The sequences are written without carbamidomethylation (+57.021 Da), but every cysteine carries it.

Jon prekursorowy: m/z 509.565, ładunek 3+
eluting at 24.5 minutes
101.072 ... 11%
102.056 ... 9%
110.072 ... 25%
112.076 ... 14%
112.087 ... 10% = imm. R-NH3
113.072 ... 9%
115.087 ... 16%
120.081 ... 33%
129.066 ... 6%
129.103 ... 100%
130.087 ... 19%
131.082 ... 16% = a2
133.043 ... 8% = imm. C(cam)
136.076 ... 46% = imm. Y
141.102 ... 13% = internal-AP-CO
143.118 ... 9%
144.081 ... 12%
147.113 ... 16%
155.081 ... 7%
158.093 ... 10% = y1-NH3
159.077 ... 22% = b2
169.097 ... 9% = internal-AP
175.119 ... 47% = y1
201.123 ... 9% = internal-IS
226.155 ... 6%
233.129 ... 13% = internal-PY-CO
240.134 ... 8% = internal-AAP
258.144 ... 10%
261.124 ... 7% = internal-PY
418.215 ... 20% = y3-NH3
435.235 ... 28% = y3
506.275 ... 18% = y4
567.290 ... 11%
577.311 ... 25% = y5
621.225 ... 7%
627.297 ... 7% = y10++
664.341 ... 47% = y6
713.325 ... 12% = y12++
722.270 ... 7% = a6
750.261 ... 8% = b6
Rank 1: TGN(+0.98)RCCISAAPYR [near certain]
Molecular formula: C61H99N21O21S2; Explained intensity: 55%; Bonds covered: 9 of 12; Source protein: Keratin, type II cuticular Hb5 (KRT85, P78386); Location: 28-40; Species: Homo sapiens

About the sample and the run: Species: Homo sapiens. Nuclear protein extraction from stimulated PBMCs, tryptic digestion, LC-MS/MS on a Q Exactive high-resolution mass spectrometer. The sample: material: peripheral blood mononuclear cells; treatment: inflammatory stimulation; extract: nuclear proteins; method: Q Exactive LC-MS/MS. Enzyme: trypsin. Fragmented using HCD.